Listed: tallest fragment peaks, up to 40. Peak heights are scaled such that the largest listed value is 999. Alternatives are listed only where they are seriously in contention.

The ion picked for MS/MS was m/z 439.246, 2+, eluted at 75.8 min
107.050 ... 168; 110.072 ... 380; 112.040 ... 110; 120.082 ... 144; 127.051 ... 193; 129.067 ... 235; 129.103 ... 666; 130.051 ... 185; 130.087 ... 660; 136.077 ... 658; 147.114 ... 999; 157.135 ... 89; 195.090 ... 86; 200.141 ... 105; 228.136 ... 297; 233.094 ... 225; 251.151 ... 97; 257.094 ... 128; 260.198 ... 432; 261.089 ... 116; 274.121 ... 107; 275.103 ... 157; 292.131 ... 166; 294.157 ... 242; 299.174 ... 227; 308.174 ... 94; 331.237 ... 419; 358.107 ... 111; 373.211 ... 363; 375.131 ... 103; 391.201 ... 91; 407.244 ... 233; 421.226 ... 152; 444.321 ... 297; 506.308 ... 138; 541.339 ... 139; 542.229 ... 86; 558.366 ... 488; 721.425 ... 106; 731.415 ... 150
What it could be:
* (+42.01)-NYNLALK: probable, 85%
Modified residues: acetylation on the N-terminus; Elemental formula: C40H64N10O12; Bonds covered: 6 of 6; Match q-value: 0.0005; Precursor neutral mass: 876.477 Da
Peak labels:
- 129.067: a(1)
- 129.103: y(1)-18
- 130.087: y(1)-17
- 136.077: immonium Y
- 147.114: y(1)
- 200.141: int. NL-28
- 228.136: int. NL
- 260.198: y(2)
- 292.131: a(2)
- 299.174: int. NLA
- 331.237: y(3)
- 391.201: int. YNL
- 444.321: y(4)
- 541.339: y(5)-17
- 558.366: y(5)
- 721.425: y(6)

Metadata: Source species: Bombyx mori. Sample details: material: whole animal; time: egg, freshly laid (white); stage: egg. The digest was prepared with trypsin. Tandem mass spectra were obtained on Orbitrap Exploris 480 by means of HCD fragmentation.